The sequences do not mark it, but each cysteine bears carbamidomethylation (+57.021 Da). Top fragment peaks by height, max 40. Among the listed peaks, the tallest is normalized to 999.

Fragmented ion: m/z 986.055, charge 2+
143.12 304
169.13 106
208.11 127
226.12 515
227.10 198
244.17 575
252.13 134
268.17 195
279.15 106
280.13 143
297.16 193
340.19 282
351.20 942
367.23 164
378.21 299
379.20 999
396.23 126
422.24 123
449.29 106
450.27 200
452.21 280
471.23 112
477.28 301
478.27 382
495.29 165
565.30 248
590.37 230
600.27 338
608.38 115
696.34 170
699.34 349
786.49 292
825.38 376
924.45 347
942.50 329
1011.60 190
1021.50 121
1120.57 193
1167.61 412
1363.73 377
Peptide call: QPAVVLPVPQPEIMEVPK (90%)
PTMs: none; Chemical formula: C91H151N21O25S; Intensity explained: 75%; Bonds covered: 8 of 17; Protein: Beta-casein (CSN2, P05814); Position in protein: 86-103; Protein's organism: Homo sapiens; Observed mass: 1970.095 Da; Residues the ladder does not order: Q1-P2, P7-V8, P9-Q10, P11-V16, P17-K18
Peak annotations: b2-H2O = 208.11, b2 = 226.12, int PE = 227.10, y2 = 244.17, int PAV = 268.17, b3-H2O = 279.15, b3-NH3 = 280.13, b3 = 297.16, int PEI = 340.19, int PAVV = 367.23, b4-H2O = 378.21, b4-NH3 = 379.20, b4 = 396.23, int PVPQ = 422.24, int PQPE = 452.21, int PEIM = 471.23, b5-H2O = 477.28, b5-NH3 = 478.27, b5 = 495.29, int PQPEI = 565.30, b6-H2O = 590.37, int PEIME = 600.27, b6 = 608.38, int PQPEIM = 696.34, int PEIMEV = 699.34, b8-H2O = 786.49, y8 = 942.50, b10-H2O = 1011.60, y10 = 1167.61, y12 = 1363.73

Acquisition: The sample comes from Homo sapiens. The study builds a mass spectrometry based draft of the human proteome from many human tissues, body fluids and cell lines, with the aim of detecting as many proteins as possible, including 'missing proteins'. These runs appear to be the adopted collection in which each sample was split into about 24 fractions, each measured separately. Precursor fragmentation: HCD.